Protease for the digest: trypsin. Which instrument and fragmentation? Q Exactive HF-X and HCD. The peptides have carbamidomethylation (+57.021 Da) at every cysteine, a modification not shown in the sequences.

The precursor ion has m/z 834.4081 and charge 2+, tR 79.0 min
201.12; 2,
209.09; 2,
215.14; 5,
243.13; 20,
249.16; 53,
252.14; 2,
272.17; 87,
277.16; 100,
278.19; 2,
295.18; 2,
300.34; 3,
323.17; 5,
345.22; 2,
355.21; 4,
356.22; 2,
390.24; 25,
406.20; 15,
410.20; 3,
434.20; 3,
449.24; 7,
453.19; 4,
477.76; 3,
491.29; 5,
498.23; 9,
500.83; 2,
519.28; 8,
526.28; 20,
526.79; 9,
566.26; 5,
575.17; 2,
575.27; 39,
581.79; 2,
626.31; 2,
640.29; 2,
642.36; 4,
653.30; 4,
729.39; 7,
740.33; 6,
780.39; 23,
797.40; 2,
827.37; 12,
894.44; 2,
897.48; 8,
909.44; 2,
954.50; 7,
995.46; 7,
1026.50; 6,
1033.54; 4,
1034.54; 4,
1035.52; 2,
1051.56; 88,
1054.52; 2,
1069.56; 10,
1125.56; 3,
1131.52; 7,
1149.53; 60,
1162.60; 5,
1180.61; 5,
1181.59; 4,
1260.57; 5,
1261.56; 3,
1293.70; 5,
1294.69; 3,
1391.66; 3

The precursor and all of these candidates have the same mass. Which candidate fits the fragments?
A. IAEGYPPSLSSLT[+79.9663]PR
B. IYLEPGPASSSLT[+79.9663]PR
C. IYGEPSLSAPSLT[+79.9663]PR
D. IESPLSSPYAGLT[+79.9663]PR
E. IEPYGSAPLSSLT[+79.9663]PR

Option B: IYLEPGPASSSLT[+79.9663]PR. The b and y ion matches total 5 for A, 13 for B, 6 for C, 4 for D and 6 for E.

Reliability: 99%
Peak identities: 272.17 = y2+, 453.19 = y3+, 653.30 = y5+, 740.33 = y6+, 827.37 = y7+, 995.46 = y9+, 498.23 = y9++, 1149.53 = y11+, 575.27 = y11++, 1391.66 = y13+, 277.16 = b2+, 390.24 = b3+, 519.28 = b4+, 355.21 = y3-H3PO4+, 642.36 = y6-H3PO4+, 729.39 = y7-H3PO4+, 897.48 = y9-H3PO4+, 449.24 = y9-H3PO4++, 954.50 = y10-H3PO4+, 477.76 = y10-H3PO4++, 1051.56 = y11-H3PO4+, 1131.52 = y11-H2O+, 526.28 = y11-H3PO4++, 1260.57 = y12-H2O+, 249.16 = a2+, 491.29 = a4+, 201.12 = internal-SL, 215.14 = internal-LE-CO, 243.13 = internal-LE, 252.14 = internal-PGP, 323.17 = internal-PGPA, 406.20 = internal-YLE, 410.20 = internal-PGPAS